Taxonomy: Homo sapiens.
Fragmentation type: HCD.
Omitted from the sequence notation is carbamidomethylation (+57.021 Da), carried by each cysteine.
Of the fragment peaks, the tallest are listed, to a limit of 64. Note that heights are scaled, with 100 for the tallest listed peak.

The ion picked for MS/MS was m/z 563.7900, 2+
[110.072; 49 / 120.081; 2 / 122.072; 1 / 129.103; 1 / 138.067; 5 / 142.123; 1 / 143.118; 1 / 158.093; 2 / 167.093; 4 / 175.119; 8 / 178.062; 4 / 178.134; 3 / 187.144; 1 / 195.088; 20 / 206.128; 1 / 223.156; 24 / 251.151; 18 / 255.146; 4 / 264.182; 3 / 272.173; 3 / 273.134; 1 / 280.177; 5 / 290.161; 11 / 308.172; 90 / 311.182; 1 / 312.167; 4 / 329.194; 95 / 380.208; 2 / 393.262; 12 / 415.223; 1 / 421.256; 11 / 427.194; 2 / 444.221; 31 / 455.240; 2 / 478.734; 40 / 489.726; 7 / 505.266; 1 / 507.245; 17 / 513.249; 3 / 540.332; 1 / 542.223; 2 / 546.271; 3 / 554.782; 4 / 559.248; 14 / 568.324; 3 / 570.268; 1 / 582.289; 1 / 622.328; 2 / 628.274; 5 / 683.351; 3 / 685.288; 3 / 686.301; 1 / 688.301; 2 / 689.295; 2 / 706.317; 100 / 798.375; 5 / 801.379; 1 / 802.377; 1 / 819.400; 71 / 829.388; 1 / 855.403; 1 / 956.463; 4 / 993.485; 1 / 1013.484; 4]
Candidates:
#1 LGHIFDDGPR - highly likely
Modifications: none | Molecular formula: C50H75N15O15 | Error: +7.8 ppm | Matched intensity: 93% | Organism: Homo sapiens
Peaks accounted for: 110.072 is imm H; 120.081 is imm F; 143.118 is a2; 158.093 is y1-17; 167.093 is int(GH-28); 175.119 is y1; 195.088 is int(GH); 223.156 is int(HI-28); 251.151 is int(HI); 255.146 is y2-17; 272.173 is y2; 280.177 is a3; 290.161 is b3-18; 308.172 is b3; 311.182 is y3-18; 312.167 is y3-17; 329.194 is y3; 393.262 is a4; 421.256 is b4; 427.194 is y4-17; 444.221 is y4; 455.240 is int(GHIF); 478.734 is y8(2+); 507.245 is y9(2+); 513.249 is int(HIFD); 540.332 is a5; 542.223 is y5-17; 554.782 is precursor-18(2+); 559.248 is y5; 568.324 is b5; 683.351 is b6; 688.301 is y6-18; 689.295 is y6-17; 706.317 is y6; 798.375 is b7; 802.377 is y7-17; 819.400 is y7; 855.403 is b8; 956.463 is y8; 1013.484 is y9